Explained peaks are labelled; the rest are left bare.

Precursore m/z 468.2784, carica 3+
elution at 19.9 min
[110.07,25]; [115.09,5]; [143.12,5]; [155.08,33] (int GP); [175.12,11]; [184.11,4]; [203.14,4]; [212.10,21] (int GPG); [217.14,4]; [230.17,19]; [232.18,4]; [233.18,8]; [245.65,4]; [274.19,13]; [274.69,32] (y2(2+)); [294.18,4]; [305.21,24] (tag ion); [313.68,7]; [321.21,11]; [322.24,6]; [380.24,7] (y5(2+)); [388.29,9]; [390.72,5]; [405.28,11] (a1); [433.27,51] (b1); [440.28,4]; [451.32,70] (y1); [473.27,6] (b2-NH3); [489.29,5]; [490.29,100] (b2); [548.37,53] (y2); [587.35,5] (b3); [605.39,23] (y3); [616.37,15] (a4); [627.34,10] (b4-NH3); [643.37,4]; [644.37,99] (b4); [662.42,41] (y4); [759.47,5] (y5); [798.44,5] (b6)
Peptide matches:
1. (tmtpro)-QGPGPGGPK(tmtpro) (confidence 99%)
Modified residues: a TMTpro tag on the N-terminus and a TMTpro tag on K9
Monoisotopic mass: 1401.8225 Da
Mass error: -6.5 ppm
Share of listed intensity explained: 79%
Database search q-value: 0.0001
Species: Homo sapiens
Precursor neutral mass: 1401.813 Da

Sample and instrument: Derived from Homo sapiens. The protease used was trypsin. The mass spectrometer used was Orbitrap Exploris 480, with HCD as the fragmentation method.